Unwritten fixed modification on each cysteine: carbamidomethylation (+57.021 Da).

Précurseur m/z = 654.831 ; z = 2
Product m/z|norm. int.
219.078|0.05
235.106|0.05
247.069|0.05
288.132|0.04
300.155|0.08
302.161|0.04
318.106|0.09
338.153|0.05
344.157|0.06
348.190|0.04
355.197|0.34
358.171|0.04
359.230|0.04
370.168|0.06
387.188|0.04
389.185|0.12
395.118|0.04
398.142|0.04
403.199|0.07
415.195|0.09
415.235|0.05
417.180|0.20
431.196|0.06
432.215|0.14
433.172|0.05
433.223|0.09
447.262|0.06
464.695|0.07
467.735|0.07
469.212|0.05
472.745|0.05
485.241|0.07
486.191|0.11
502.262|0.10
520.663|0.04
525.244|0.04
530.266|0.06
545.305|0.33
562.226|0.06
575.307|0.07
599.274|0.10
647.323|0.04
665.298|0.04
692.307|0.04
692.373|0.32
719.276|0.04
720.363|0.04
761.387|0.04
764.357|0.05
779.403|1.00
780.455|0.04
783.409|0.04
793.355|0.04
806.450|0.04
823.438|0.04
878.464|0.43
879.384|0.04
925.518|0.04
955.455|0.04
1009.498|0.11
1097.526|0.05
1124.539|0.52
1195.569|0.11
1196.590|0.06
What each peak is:
235.11 → SF internal
300.16 → b_3
344.16 → y_3-NH3
348.19 → SFL internal
403.20 → a_4
415.20 → y_4-NH3
417.18 → ADMV internal
431.20 → b_4
432.22 → y_4
433.17 → DMVS internal
447.26 → VSFL internal
530.27 → b_5
545.31 → y_5
599.27 → b_6-H2O
692.37 → y_6
761.39 → y_7-H2O
764.36 → b_7
779.40 → y_7
878.46 → y_8
1009.50 → y_9
1124.54 → y_10
1195.57 → y_11
Putative peptide: IADMVSFLAGER 99%
Modified residues: none
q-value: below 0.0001
Protein match: Acetoacetyl-CoA reductase (CCNA_00545, A0A0H3C629)
Location: 211-222
Organism: Caulobacter vibrioides
Observed mass: 1307.647 Da
Specificity: one end was not made by the enzyme

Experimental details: Taxonomy: Caulobacter vibrioides NA1000. Recorded for this sample: strain: NA1000; medium: PYE. Proteins were proteolysed with trypsin. Spectra from timsTOF Pro.